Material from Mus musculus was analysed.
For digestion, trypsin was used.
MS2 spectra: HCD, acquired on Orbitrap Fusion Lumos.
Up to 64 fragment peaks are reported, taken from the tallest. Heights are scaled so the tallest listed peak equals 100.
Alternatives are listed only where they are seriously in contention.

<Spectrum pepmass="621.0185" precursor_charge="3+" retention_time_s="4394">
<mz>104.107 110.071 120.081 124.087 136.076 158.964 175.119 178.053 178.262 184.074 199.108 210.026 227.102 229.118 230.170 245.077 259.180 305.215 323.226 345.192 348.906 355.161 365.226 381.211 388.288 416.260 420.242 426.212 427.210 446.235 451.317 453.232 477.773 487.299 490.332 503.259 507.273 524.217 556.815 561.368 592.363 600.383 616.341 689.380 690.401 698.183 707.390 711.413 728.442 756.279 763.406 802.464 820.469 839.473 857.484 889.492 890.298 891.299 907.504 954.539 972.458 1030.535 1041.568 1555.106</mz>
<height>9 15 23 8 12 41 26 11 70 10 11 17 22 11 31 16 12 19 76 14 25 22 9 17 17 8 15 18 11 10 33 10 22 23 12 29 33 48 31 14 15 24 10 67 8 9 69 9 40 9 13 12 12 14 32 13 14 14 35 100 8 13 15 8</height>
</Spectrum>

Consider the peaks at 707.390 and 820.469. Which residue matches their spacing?
A gap of 113.079 fits leucine or isoleucine (L/I), residue mass 113.084.

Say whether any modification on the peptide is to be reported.
Yes. Modification entry: a TMTpro tag on the N-terminus.

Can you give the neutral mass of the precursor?
Evaluating 3 × (m/z − 1.00728) gives 1860.034 Da.

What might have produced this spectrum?
[TMTpro]-DSISLSPEQLAQLR 99%

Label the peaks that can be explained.
y1 at 175.119 | int(PE-CO) at 199.108 | int(PE) at 227.102 | intact tag at 305.215 | int(PEQ) at 355.161 | y3 at 416.260 | b1 at 420.242 | y8++ at 477.773 | y4 at 487.299 | b2 at 507.273 | a3 at 592.363 | y5 at 600.383 | b4-H2O at 689.380 | b4 at 707.390 | y6-NH3 at 711.413 | y6 at 728.442 | b5-H2O at 802.464 | b5 at 820.469 | y7-H2O at 839.473 | y7 at 857.484 | b6-H2O at 889.492 | b6 at 907.504 | y8 at 954.539 | y9 at 1041.568

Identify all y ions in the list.
y1, y3, y4, y5, y6, y7, y8 and y9.